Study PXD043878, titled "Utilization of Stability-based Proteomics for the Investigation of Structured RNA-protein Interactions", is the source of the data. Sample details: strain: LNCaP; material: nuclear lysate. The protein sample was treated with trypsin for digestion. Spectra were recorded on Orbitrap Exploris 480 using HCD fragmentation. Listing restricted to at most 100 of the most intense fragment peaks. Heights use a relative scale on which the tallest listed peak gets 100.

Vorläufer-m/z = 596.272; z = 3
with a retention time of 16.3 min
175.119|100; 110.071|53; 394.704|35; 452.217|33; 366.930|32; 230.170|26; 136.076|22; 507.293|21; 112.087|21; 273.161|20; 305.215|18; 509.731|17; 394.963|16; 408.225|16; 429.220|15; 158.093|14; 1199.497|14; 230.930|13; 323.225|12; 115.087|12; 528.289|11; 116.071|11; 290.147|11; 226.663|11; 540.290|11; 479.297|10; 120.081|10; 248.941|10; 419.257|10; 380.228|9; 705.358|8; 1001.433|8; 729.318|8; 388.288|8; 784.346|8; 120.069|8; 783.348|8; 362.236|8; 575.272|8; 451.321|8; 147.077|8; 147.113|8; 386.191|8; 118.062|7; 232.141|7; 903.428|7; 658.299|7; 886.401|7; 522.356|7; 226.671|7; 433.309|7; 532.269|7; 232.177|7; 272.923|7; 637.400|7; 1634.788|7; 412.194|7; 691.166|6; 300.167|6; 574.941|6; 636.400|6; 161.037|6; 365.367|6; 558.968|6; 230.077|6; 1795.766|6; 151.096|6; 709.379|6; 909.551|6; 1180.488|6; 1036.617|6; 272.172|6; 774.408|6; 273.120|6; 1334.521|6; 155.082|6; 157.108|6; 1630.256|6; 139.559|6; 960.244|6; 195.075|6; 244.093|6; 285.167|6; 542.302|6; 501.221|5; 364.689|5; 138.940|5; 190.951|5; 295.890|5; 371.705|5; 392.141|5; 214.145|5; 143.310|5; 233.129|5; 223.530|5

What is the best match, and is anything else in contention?
[TMTpro]-CVM[Oxidation]DDDNEVRDR
Posterior probability: 99%

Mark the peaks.
imm. R-17 = 112.087 | y1-18 = 157.108 | y1-17 = 158.093 | y1 = 175.119 | y2-17 = 273.120 | y4^2 = 273.161 | y2 = 290.147 | cleaved tag = 305.215 | a1 = 380.228 | y6-17^2 = 386.191 | y6^2 = 394.704 | b1 = 408.225 | y3-17 = 429.220 | y7^2 = 452.217 | a2 = 479.297 | y8-17^2 = 501.221 | b2 = 507.293 | y8^2 = 509.731 | y4-17 = 528.289 | precursor-64^3 = 574.941 | precursor-64^3 isotope = 575.272 | b4-64 = 705.358 | y7-17 = 886.401 | y7 = 903.428 | y8-17 = 1001.433